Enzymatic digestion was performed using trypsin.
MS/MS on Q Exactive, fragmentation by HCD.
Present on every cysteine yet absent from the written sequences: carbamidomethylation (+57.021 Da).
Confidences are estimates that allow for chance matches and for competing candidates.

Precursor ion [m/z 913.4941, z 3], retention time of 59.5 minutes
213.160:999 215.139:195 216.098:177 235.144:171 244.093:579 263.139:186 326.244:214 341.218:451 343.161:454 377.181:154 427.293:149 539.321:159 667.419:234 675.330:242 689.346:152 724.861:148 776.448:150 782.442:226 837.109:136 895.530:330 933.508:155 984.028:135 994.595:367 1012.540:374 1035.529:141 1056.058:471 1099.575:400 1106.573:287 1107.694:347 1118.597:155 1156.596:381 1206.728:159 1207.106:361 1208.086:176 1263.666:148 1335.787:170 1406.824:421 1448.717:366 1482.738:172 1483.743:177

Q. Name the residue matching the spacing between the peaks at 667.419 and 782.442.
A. The match is aspartate (D): gap 115.023, residue mass 115.027.

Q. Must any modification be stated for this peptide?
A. None.

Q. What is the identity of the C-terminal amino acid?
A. Lysine, i.e. K.

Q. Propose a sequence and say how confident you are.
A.
1. LVLTNSSGTCEGIAEVIVLDKPTPPK, probability 0.99

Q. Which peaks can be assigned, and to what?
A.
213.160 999 b2
215.139 195 int LT
216.098 177 int TN
235.144 171 none
244.093 579 none
263.139 186 none
326.244 214 b3
341.218 451 y3
343.161 454 none
377.181 154 none
427.293 149 b4
539.321 159 y5
667.419 234 y6
675.330 242 none
689.346 152 none
724.861 148 none
776.448 150 none
782.442 226 y7
837.109 136 none
895.530 330 y8
933.508 155 y17^2
984.028 135 y18^2
994.595 367 y9
1012.540 374 y19^2
1035.529 141 none
1056.058 471 y20^2
1099.575 400 y21^2
1106.573 287 none
1107.694 347 none
1118.597 155 none
1156.596 381 y22^2
1206.728 159 none
1207.106 361 y23^2
1208.086 176 none
1263.666 148 y24^2
1335.787 170 y12
1406.824 421 y13
1448.717 366 none
1482.738 172 none
1483.743 177 none

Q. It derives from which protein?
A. non-specific serine/threonine protein kinase (PSYICH_LOCUS4557, A0A9P0CR31), residues 2343 to 2368.